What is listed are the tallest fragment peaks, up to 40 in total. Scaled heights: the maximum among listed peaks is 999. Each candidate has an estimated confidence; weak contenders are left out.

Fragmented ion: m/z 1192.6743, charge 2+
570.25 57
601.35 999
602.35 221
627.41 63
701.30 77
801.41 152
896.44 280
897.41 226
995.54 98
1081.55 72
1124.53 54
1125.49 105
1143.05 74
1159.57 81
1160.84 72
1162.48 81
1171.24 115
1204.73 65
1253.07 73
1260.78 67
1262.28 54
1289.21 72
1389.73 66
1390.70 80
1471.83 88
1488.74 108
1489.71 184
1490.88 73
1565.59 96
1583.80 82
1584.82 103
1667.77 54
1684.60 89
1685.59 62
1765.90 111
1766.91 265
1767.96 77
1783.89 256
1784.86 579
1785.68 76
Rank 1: (+229.16)-LLNGPGDVETGTSITVPQK(+229.16)
Confidence in the match: 99%
Modified residues: a TMT 6/10/11-plex tag on the N-terminus and a TMT 6/10/11-plex tag on K19; Molecular formula: C99[13C]8H180N24[15N]2O34; Mass error: -1.0 ppm; Share of listed intensity explained: 57%; Protein's organism: Homo sapiens; Residues the ladder does not order: L1-N3, P5-D7, G11-I14, T15-V16, P17-K19
Peak annotations: 570.25 b3+; 601.35 y3+; 602.35 y3+ isotope; 627.41 b4+; 801.41 y5+; 896.44 b7+; 995.54 b8+; 1124.53 b9+; 1159.57 y9+; 1260.78 y10+; 1389.73 y11+; 1471.83 y12-NH3+; 1488.74 y12+; 1583.80 b14+; 1667.77 b15-NH3+; 1765.90 b16-H2O+; 1766.91 b16-NH3+; 1767.96 b16-NH3+ isotope; 1783.89 b16+

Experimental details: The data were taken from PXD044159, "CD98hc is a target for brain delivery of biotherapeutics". The biological material was derived from Homo sapiens. Enzymatic digestion was performed using trypsin. Acquired on Orbitrap Fusion with CID. Low-resolution MS/MS; allow 0.5 m/z on fragment masses.